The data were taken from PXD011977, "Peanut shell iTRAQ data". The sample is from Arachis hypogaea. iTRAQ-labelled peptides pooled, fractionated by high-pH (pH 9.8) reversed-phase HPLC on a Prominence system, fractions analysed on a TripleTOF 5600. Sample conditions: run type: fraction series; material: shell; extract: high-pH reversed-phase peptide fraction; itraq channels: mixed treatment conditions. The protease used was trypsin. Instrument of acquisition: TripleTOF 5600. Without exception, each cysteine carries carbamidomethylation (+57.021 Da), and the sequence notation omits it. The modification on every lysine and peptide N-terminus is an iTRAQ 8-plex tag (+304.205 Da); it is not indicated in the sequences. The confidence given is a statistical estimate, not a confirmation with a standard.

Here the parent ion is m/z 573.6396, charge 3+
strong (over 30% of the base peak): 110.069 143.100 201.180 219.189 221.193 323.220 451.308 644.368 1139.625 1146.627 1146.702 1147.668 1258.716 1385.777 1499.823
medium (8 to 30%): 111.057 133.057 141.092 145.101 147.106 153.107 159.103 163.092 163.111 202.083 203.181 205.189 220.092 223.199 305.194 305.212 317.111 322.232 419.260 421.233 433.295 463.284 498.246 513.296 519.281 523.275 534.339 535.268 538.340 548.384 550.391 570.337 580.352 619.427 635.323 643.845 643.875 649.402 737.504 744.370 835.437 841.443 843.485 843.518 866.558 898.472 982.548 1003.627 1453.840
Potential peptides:
- KQCNFVNSN [95%]
Modified residues: only the fixed ones
Formula: C59[13C]14H119N21[15N]2O22S
Error: -3.6 ppm
Neutral mass: 1717.897 Da
Order not shown by the fragments: F5-V6, S8-N9
Annotation: y2-18 at 202.083; y2 at 220.092; tag ion at 305.212; y3-17 at 317.111; b2^2 at 433.295; b3^2 at 513.296; b4^2 at 570.337; b1 at 737.504; b4 at 1139.625; b6 at 1385.777; b7 at 1499.823